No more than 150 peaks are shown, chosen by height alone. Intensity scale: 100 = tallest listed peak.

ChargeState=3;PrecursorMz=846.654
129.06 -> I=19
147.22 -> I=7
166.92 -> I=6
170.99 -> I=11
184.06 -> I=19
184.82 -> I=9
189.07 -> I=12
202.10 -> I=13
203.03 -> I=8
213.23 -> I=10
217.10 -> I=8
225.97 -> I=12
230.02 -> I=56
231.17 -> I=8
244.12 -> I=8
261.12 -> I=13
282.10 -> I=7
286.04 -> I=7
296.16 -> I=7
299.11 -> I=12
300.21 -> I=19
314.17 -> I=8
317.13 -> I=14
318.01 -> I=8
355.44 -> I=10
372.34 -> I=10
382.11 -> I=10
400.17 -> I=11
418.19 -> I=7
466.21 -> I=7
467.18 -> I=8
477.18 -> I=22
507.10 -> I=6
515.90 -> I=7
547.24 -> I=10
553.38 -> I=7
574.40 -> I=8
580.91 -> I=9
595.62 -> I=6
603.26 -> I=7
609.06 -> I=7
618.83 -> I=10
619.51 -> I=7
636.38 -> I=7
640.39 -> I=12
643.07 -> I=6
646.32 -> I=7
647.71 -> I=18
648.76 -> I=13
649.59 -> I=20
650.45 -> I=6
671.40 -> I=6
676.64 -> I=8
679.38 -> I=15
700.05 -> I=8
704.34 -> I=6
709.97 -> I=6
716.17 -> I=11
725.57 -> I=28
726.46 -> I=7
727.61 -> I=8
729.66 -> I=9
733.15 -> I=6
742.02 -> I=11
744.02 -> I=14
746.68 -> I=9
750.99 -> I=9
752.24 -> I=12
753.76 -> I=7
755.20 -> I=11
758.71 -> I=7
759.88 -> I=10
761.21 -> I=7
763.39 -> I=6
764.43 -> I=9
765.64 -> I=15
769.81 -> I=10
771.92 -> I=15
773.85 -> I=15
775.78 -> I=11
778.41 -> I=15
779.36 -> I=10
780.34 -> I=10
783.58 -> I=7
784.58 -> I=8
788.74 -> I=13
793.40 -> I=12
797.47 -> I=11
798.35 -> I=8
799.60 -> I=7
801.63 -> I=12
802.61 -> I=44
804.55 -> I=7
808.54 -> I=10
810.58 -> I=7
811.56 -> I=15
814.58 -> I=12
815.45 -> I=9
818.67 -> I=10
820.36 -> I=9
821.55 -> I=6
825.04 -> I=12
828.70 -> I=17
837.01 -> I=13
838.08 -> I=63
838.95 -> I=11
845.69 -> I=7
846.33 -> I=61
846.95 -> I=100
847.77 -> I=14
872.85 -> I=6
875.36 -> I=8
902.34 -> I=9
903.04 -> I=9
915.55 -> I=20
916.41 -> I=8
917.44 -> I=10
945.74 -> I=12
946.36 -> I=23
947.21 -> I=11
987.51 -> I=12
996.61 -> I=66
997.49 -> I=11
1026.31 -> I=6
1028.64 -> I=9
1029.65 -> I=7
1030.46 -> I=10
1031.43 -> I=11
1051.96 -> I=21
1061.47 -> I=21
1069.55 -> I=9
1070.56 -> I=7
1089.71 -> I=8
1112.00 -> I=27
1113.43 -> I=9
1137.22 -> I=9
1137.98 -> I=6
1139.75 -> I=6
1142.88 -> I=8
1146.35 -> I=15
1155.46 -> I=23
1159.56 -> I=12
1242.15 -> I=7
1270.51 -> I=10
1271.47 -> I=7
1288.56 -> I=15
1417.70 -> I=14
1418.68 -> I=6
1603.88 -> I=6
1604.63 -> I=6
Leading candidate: NDSTETSEAGEEEEDHEGDSENK
Probability correct: 0.99
Mods: none
Elemental formula: C96H144N28O53
Calculated mass: 2536.9434 Da
Share of listed intensity explained: 29%
Backbone bonds with an ion: 18 of 22
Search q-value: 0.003
Precursor neutral mass: 2536.940 Da
Peptide ends: one end was not made by the enzyme
Residues whose order the peaks leave open: N1-D2, T6-S7, G18-D19, S20-E21
Interpreted peaks: 147.22 = y1, 202.10 = a2, 230.02 = b2, 261.12 = y2, 299.11 = b3-18, 317.13 = b3, 400.17 = b4-18, 418.19 = b4, 477.18 = y4, 547.24 = b5, 649.59 = y6, 650.45 = y6+i, 773.85 = y13^2, 778.41 = y7, 802.61 = y14^2, 838.08 = y15^2, 902.34 = y16^2, 915.55 = y8, 916.41 = y8+i, 917.44 = b9-18, 945.74 = b17^2 or y17^2, 996.61 = y18^2, 1030.46 = y9, 1031.43 = b19^2, 1051.96 = y19-18^2, 1139.75 = b21^2, 1159.56 = y10, 1288.56 = y11, 1417.70 = y12, 1418.68 = y12+i

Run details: Sample species: Mus musculus. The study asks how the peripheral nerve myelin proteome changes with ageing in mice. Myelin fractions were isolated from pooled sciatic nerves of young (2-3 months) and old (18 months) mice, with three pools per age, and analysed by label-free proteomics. Experimental condition: strain: C57BL/6J; material: sciatic nerve myelin fraction (pooled nerves); extract: myelin isolated by sucrose gradient ultracentrifugation. Digestion enzyme: trypsin. Spectra were recorded on Orbitrap Fusion Lumos using HCD fragmentation. Expect fragment mass errors of up to 0.5 m/z.